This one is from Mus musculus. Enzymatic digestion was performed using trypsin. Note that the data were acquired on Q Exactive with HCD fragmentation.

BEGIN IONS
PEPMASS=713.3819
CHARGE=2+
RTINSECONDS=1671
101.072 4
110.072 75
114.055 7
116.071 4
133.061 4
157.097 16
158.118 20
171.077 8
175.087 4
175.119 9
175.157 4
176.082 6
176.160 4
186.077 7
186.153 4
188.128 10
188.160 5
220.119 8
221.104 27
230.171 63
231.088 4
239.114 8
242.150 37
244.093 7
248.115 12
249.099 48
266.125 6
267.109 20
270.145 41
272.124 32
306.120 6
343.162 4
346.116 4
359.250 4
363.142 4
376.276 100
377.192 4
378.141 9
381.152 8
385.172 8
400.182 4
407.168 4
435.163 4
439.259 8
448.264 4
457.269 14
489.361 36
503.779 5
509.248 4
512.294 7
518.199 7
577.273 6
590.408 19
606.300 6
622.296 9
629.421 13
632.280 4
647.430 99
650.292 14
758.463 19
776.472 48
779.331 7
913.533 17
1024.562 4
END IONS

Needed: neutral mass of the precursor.
1424.749 Da, where the mass equals 2 times (m/z − 1.00728).

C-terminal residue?
K (lysine).

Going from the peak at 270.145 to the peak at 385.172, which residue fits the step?
The gap amounts to 115.027; the matching residue is aspartate (D) at residue mass 115.027.

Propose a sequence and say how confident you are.
(+42.01)-AGVDQHEGTIK(+229.16)
Certainty: confident, 99%
Close rivals: none found

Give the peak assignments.
376.276 [y1]; 489.361 [y2]; 590.408 [y3]; 647.430 [y4]; 776.472 [y5]; 913.533 [y6]; 457.269 [y6++]; 114.055 [b1]; 171.077 [b2]; 270.145 [b3]; 385.172 [b4]; 650.292 [b6]; 779.331 [b7]; 359.250 [y1-NH3]; 629.421 [y4-H2O]; 758.463 [y5-H2O]; 448.264 [y6-H2O++]; 1024.562 [y7-NH3]; 512.294 [y7-H2O++]; 632.280 [b6-H2O]; 242.150 [a3]; 622.296 [a6]; 157.097 [int. GV]; 239.114 [int. HE-CO]; 244.093 [int. DQ]; 249.099 [int. HE-H2O]; 266.125 [int. QH]; 267.109 [int. HE]; 272.124 [int. GVD]; 343.162 [int. VDQ]; 381.152 [int. DQH]; 400.182 [int. GVDQ]; 101.072 [immonium Q]; 110.072 [immonium H]; 230.171 [tag ion]

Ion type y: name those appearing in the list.
y1, y2, y3, y4, y5 and y6.

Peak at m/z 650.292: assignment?
m/z 650.292 corresponds to b6, i.e. the first 6 residues (AGVDQH), charge 1+.

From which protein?
Putative protein-lysine deacylase ABHD14B (Abhd14b, E9QN99), residues 2 to 12.

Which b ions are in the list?
b1, b2, b3, b4, b6 and b7.